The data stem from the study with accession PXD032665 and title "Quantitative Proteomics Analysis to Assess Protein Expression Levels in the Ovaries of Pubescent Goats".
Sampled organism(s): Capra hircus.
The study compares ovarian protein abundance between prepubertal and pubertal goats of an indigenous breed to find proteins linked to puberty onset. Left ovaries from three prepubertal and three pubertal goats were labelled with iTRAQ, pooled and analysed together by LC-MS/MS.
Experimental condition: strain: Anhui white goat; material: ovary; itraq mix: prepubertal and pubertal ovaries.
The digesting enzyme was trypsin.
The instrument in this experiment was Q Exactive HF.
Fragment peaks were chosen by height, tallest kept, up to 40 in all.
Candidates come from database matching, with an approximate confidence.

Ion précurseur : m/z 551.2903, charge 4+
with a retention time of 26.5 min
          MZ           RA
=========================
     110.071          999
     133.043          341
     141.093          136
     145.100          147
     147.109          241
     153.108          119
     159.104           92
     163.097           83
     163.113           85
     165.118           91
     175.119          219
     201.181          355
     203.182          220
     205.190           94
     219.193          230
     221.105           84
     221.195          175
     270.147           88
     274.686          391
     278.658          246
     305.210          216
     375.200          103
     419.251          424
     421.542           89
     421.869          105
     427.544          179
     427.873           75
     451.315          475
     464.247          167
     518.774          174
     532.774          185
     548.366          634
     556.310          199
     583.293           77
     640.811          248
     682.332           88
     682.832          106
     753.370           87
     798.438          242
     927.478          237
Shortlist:
1. [+304.2054]-NHLEEHTDTC[+57.0215]LPK[+304.2054]: 0.99
Modifications: an iTRAQ 8-plex tag on the N-terminus, carbamidomethylation on C10 and an iTRAQ 8-plex tag on K13 | Formula: C80[13C]14H152N26[15N]2O30S | Calculated mass: 2201.1360 Da | Intensity explained: 65% | Backbone bonds with an ion: 9 of 12 | From protein: Regulatory factor X5 (RFX5, A0A452FEG4) | Residues: 98-110 | Taxon: Capra hircus | Stretches of unproven order: L3-E4, T9-L11
Annotation:
451.315: y1
548.366: y2
274.686: y2^2+
419.251: b1
556.310: b2
278.658: b2^2+
798.438: b4
927.478: b5
464.247: b5^2+
532.774: b6^2+
583.293: b7^2+
640.811: b8^2+
427.544: b8^3+
270.147: b2-NH3^2+
682.332: b9-H2O^2+
682.832: b9-NH3^2+
110.071: immonium H
133.043: immonium C(cam)
305.210: intact tag